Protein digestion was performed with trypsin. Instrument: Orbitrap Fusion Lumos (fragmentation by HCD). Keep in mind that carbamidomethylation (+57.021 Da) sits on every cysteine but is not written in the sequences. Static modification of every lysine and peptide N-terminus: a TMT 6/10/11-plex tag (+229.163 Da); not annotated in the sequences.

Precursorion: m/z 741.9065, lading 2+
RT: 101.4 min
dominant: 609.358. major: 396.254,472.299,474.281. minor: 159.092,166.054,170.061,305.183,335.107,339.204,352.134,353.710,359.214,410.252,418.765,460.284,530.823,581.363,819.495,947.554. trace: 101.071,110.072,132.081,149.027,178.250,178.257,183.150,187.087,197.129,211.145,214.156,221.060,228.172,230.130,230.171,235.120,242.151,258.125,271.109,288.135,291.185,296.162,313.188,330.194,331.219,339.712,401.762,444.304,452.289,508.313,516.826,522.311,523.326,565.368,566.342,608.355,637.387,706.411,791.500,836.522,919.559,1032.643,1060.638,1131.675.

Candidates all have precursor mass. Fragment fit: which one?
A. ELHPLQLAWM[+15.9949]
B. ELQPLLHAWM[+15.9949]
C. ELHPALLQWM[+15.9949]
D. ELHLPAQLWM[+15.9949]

Answer: A

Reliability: highly likely, 95%
Competing matches: ELHPLQLAW[+15.9949]M (less likely, 5%)
Ion assignments, taking the likeliest candidate: 101.071 [Imm-Q]; 110.072 [Imm-H]; 159.092 [Imm-W]; 166.054 [y1+]; 183.150 [int PL-CO]; 211.145 [int PL]; 214.156 [int LQ-CO]; 230.130 [int AW-CO]; 230.171 [tag ion]; 235.120 [int HP]; 242.151 [int LQ]; 258.125 [int AW]; 288.135 [y2-CH4SO+]; 313.188 [int QLA]; 331.219 [a1+]; 339.204 [int PLQ]; 352.134 [y2+]; 359.214 [b1+]; 410.252 [b5++]; 444.304 [a2+]; 452.289 [int PLQL]; 472.299 [b2+]; 474.281 [b6++]; 522.311 [b7-NH3++]; 523.326 [int PLQLA]; 530.823 [b7++]; 566.342 [b8++]; 581.363 [a3+]; 609.358 [b3+]; 706.411 [b4+]; 791.500 [a5+]; 819.495 [b5+]; 919.559 [a6+]; 947.554 [b6+]; 1032.643 [a7+]; 1060.638 [b7+]; 1131.675 [b8+]